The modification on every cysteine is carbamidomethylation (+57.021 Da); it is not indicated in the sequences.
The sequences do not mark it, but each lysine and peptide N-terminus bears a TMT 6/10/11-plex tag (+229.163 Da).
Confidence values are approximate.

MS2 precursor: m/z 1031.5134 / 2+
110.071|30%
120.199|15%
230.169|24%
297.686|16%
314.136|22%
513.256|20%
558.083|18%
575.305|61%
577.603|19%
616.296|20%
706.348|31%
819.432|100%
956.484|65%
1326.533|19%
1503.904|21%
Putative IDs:
  VMDMLHSMGPDTVVITS - 0.90
Molecular formula: C85[13C]4H149N20[15N]O28S3; Monoisotopic mass: 2061.0148 Da; Precursor mass error: -1.2 ppm; Bonds covered: 5 of 16; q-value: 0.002; Observed mass: 2061.012 Da; Termini: one end was not made by the enzyme
Ion assignments: b3 (575.305), b4 (706.348), b5 (819.432), b6 (956.484), b9(2+) (616.296), PDT internal (314.136), immonium H (110.071), intact tag (230.169)

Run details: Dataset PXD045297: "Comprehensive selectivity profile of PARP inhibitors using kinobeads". The sample is from Homo sapiens. The sample: material: lysate mix of HEK293, K-562, HepG2 cells and placenta; method: kinobeads pull-down, TMT labelled. Proteins were subjected to digestion with trypsin.